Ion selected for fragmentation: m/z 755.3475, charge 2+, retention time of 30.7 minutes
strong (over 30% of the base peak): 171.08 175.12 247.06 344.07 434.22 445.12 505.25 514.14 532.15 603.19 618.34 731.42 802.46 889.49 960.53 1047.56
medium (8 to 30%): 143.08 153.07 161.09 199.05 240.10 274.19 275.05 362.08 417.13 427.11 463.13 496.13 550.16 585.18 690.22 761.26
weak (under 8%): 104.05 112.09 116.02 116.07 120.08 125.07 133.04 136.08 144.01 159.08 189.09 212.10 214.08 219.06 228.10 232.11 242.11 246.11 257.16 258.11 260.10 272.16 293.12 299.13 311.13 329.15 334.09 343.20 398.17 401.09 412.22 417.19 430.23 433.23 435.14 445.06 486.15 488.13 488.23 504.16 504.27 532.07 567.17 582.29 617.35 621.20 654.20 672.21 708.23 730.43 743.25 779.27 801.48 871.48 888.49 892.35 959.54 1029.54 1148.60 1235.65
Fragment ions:
y8: 889.49
y4: 505.25
y5: 618.34
b4-18: 445.12
y6: 731.42
b5-18: 532.15
y3: 434.22
y10: 1047.56
y9: 960.53
ST-18 internal: 171.08
y7: 802.46
y1: 175.12
b3-18: 344.07
b6-18: 603.19
a2: 247.06
b2: 275.05
b3: 362.08
b8-18: 761.26
b7-18: 690.22
y2: 274.19
b4: 463.13
ST-28 internal: 161.09
b5: 550.16
b6: 621.20
y3-17: 417.19
a3: 334.09
y2-17: 257.16
SA internal: 159.08
y4-17: 488.23
b8: 779.27
b9: 892.35
imm(C(cam)): 133.04
y10-18: 1029.54
SAS-18 internal: 228.10
b7: 708.23
ST internal: 189.09
SAL internal: 272.16
imm(R-17): 112.09
C(+57.02)V internal: 260.10
y8-18: 871.48
a4: 435.14
y12: 1235.65
C(+57.02)V-28 internal: 232.11
SAS internal: 246.11
a1: 116.02
imm(M): 104.05
Candidate sequences:
* C(+39.99)MSTSASALLAC(+57.02)VR, probability 75%
Precursor neutral mass: 1508.680 Da

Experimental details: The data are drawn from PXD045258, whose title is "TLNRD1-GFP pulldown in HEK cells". The sample material stems from Homo sapiens. Experimental condition: strain: HEK293T; material: cell lysate; genotype: transient expression of GFP-TLNRD1; treatment: GFP-TLNRD1 bait; medium: DMEM with 10% fetal bovine serum; extract: GFP-Trap pulldown. The sample was digested using trypsin. Instrument = Orbitrap Fusion Lumos; fragmentation = HCD.